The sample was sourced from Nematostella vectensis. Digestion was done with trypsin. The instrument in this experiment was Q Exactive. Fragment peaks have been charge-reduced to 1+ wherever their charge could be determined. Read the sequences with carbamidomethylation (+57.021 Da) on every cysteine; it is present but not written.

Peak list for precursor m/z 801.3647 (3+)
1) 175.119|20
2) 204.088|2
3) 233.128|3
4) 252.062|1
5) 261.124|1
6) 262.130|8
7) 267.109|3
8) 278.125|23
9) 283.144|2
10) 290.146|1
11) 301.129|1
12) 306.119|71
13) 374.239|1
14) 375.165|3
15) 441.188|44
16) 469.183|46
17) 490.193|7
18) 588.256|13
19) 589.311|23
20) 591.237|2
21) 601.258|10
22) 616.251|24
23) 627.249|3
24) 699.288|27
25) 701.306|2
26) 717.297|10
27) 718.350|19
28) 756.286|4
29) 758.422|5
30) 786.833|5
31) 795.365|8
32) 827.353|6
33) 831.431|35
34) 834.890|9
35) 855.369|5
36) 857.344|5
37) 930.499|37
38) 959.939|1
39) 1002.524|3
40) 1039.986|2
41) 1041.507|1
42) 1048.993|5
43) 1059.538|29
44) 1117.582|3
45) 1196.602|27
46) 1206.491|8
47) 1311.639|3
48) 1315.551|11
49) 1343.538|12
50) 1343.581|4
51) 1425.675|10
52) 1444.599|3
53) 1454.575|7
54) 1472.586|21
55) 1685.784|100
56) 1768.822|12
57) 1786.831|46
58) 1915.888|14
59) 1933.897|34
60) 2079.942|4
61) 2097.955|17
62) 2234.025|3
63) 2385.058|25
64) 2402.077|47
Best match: [Gln->pyro-Glu]-QGHYFTPYNDHEVLEGNKDR [99%]
Modifications: cyclisation to pyroglutamate on the N-terminus
Chemical formula: C106H148N30O35
Precursor error: -0.0 ppm
Intensity explained: 88%
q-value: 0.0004
Protein match: Uncharacterized protein (NEMVEDRAFT_v1g247592, A7SV43)
Location: 744-763
Stretches of unproven order: Q1-G2, P7-Y8, G16-K18
Labelled peaks: y1 175.119, internal-PY-28 233.128, internal-PY 261.124, internal-HE 267.109, a3 278.125, y2 290.146, internal-HY 301.129, b3 306.119, internal-PYN 375.165, a4 441.188, b4 469.183, internal-PYND 490.193, a5 588.256, y5 589.311, b5 616.251, internal-PYNDH 627.249, b6-18 699.288, b6 717.297, y6 718.350, prec-18^3+ 795.365, y7 831.431, y14-17^2+ 834.890, y8 930.499, y17-18^2+ 1039.986, y17^2+ 1048.993, y9 1059.538, y10 1196.602, b10 1206.491, y11 1311.639, a11 1315.551, b11 1343.538, y12 1425.675, a12 1444.599, b12-18 1454.575, b12 1472.586, y14 1685.784, y15-18 1768.822, y15 1786.831, y16-18 1915.888, y16 1933.897, y17-17 2079.942, y18 2234.025, prec 2402.077